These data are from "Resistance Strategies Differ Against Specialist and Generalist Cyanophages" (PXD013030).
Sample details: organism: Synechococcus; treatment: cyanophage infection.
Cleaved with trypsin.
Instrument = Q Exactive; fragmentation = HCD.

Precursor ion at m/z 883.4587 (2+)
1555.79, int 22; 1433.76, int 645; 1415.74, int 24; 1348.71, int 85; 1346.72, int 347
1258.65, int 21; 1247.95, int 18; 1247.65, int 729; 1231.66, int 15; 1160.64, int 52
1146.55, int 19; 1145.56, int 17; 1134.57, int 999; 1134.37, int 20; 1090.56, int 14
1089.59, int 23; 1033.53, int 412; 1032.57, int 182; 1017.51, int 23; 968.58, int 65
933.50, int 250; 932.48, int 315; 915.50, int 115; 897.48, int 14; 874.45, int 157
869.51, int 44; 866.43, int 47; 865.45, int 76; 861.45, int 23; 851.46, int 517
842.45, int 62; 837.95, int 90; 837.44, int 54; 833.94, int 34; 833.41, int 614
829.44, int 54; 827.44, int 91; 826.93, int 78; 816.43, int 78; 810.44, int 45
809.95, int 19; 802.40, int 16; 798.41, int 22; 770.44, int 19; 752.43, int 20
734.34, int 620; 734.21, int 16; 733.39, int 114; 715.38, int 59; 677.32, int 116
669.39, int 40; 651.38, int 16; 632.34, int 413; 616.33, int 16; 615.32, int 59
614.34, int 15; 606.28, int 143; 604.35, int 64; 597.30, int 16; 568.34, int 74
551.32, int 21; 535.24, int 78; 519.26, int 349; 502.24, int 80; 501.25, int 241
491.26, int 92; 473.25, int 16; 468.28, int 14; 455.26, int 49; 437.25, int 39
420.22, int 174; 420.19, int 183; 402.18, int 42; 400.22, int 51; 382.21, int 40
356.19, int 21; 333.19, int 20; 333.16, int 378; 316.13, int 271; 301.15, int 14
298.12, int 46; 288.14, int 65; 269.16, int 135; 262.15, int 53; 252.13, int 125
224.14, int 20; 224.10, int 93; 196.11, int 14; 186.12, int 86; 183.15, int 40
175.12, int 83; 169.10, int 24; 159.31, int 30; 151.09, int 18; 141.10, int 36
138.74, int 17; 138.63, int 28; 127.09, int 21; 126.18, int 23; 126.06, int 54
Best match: M[+15.9949]K[+57.0215]SVITTVVGAADSASR
Reliability: 0.70
Competing matches: [+57.0215]-M[+15.9949]KSVITTVVGAADSASR, probability 0.05
Too few site-determining ions to place the modification firmly.
Interpreted peaks (top candidate):
| m/z | ion |
|---|---|
| 175.12 | y1 |
| 262.15 | y2 |
| 269.16 | b2-CH4SO |
| 316.13 | b2-NH3 |
| 333.16 | b2 |
| 333.19 | y3 |
| 356.19 | b3-CH4SO |
| 402.18 | b3-H2O |
| 420.19 | b3 |
| 420.22 | y4 |
| 455.26 | b4-CH4SO |
| 491.26 | a4 |
| 501.25 | b4-H2O |
| 502.24 | b4-NH3 |
| 519.26 | b4 |
| 535.24 | y5 |
| 568.34 | b5-CH4SO |
| 604.35 | a5 |
| 606.28 | y6 |
| 614.34 | b5-H2O |
| 615.32 | b5-NH3 |
| 632.34 | b5 |
| 669.39 | b6-CH4SO |
| 677.32 | y7 |
| 715.38 | b6-H2O |
| 733.39 | b6 |
| 734.34 | y8 |
| 770.44 | b7-CH4SO |
| 809.95 | y16 2+ |
| 816.43 | b7-H2O |
| 833.41 | y9 |
| 851.46 | precursor-CH4SO 2+ |
| 869.51 | b8-CH4SO |
| 874.45 | precursor-H2O 2+ |
| 915.50 | b8-H2O |
| 932.48 | y10 |
| 933.50 | b8 |
| 968.58 | b9-CH4SO |
| 1032.57 | b9 |
| 1033.53 | y11 |
| 1089.59 | b10 |
| 1134.57 | y12 |
| 1160.64 | b11 |
| 1231.66 | b12 |
| 1247.65 | y13 |
| 1346.72 | b13 |